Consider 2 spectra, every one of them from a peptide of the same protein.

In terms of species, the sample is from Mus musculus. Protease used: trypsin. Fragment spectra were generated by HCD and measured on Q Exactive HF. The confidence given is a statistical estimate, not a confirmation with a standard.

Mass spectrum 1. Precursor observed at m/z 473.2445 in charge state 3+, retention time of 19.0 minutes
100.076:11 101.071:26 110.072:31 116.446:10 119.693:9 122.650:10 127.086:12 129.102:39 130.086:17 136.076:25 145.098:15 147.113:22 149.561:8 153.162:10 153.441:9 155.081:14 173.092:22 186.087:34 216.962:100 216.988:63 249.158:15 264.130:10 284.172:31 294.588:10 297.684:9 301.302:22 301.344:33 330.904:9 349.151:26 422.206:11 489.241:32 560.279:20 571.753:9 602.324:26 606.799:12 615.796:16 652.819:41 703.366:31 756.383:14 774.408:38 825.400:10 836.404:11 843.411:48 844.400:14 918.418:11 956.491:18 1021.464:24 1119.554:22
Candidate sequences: {"IGQYLSSNRDHK": "confident"}
Identified fragments: imm(Q) 101.07, imm(H) 110.07, y1-H2O 129.10, y1-NH3 130.09, imm(Y) 136.08, y1 147.11, y2 284.17, int GQY 349.15, y7++ 422.21, y9++ 560.28, y10-NH3++ 615.80, y11++ 652.82, y6 756.38, y7-H2O 825.40, y7 843.41, y8 956.49, y9 1119.55

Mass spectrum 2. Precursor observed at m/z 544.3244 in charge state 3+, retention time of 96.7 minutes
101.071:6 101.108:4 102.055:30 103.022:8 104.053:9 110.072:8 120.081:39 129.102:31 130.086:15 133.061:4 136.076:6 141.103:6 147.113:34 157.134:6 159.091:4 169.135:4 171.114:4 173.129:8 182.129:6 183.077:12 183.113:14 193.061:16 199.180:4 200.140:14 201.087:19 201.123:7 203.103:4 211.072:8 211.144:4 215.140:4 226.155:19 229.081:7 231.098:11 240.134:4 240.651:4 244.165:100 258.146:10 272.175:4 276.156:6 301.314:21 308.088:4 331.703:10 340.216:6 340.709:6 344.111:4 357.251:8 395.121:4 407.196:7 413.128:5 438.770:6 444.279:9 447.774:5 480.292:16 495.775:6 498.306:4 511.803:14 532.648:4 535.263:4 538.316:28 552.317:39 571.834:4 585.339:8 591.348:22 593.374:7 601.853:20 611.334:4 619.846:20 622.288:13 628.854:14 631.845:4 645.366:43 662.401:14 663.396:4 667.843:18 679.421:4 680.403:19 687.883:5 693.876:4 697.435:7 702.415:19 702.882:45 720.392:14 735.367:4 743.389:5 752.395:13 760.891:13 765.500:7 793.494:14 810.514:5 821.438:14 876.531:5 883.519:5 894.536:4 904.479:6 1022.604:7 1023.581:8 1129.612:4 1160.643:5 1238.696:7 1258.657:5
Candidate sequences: {"QVLRLSLTEFSLPK": "confident"}
Identified fragments: a1 101.07, imm(K) 101.11, imm(E) 102.06, imm(F) 120.08, y1-H2O 129.10, y1-NH3 130.09, y1 147.11, int LS-CO 173.13, int LS-H2O 183.11, a2 200.14, int LS 201.12, int TE-CO 203.10, int LP 211.14, int LT 215.14, y2-H2O 226.16, int TE 231.10, b4-NH3++ 240.65, y2 244.17, b6-H2O++ 340.22, b6-NH3++ 340.71, y3 357.25, y4 444.28, b8-NH3++ 447.77, b4-NH3 480.29, b9-H2O++ 511.80, parent-H2O+++ 538.32, b10-H2O++ 585.34, y5 591.35, b5-NH3 593.37, b11-H2O++ 628.85, b6-H2O 679.42, b6-NH3 680.40, b6 697.44, y12++ 702.42, y6 720.39, b7-NH3 793.49, b7 810.51, y7 821.44, b8-NH3 894.54, b9-H2O 1022.60, b9-NH3 1023.58

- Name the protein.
  Neurofibromin (Nf1, Q04690).